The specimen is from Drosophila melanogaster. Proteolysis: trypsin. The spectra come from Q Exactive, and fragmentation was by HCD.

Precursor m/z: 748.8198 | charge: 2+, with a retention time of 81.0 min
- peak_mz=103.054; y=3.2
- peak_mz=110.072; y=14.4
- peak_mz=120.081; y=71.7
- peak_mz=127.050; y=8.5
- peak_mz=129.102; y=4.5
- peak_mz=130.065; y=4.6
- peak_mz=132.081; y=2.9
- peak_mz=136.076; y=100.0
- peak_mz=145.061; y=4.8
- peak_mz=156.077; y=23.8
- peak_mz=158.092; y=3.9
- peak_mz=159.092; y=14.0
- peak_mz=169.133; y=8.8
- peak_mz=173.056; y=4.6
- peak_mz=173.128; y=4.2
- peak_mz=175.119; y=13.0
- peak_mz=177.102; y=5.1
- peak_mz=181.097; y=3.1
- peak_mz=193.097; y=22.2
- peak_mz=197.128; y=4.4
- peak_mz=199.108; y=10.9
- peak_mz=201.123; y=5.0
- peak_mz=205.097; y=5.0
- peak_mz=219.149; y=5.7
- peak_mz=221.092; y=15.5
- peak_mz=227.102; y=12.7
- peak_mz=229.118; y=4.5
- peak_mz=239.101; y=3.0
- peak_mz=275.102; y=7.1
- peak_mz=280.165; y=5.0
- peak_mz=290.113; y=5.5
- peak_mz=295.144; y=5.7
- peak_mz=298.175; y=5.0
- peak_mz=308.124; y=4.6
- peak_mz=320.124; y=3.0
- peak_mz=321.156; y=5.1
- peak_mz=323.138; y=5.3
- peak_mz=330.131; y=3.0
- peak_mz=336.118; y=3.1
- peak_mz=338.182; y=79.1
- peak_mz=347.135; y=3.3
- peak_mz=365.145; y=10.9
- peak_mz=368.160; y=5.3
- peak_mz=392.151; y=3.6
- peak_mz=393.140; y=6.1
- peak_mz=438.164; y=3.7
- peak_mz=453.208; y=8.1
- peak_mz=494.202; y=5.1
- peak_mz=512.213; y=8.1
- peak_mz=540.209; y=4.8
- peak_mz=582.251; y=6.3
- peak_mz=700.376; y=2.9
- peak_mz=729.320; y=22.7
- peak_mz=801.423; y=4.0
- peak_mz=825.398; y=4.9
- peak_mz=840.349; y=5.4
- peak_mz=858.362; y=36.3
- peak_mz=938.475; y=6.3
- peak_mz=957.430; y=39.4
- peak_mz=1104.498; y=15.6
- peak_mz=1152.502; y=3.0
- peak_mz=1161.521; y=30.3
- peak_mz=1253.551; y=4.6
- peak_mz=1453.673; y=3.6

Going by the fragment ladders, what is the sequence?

The neutral mass of the precursor (m/z 748.8198, 2+) is 1495.625 Da.

For the y series, read from the C-terminus and start from water plus a proton (19.018):
y1 175.119: +156.101 = R
y2 338.182: +163.063 = Y
y3 453.208: +115.026 = D
y4 582.251: +129.043 = E
y5 729.320: +147.069 = F
y6 858.362: +129.042 = E
y7 957.430: +99.068 = V
y8 1104.498: +147.068 = F
y9 1161.521: +57.023 = G
The gap from the last y ion to the whole peptide (MH+) is 335.11, which corresponds to an unresolved gap

From a start of one proton (1.007), the b ions read from the N-terminal end:
b2 173.056: +172.049 = a gap (could be D + G, in either order)
b3 336.118: +163.062 = Y
b4 393.140: +57.022 = G
b5 540.209: +147.069 = F

Together the steps give [172.049 Da]YGFVEFEDYR, with each open stretch written as its mass.

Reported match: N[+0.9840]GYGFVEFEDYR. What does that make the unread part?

172.049: N[+0.9840]G, 172.048 by calculation
Peptide mass: 1495.626 Da (calculated).

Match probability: 98%
Annotation: 175.119 = y_1, 338.182 = y_2, 453.208 = y_3, 582.251 = y_4, 729.320 = y_5, 858.362 = y_6, 957.430 = y_7, 1104.498 = y_8, 1161.521 = y_9, 173.056 = b_2, 336.118 = b_3, 393.140 = b_4, 540.209 = b_5, 158.092 = y_1-17, 321.156 = y_2-17, 840.349 = y_6-18, 145.061 = a_2, 308.124 = a_3, 365.145 = a_4, 512.213 = a_5, 177.102 = int(GF-28), 193.097 = int(GY-28), 201.123 = int(VE-28), 205.097 = int(GF), 221.092 = int(GY), 229.118 = int(VE), 368.160 = int(YGF), 120.081 = immonium F, 136.076 = immonium Y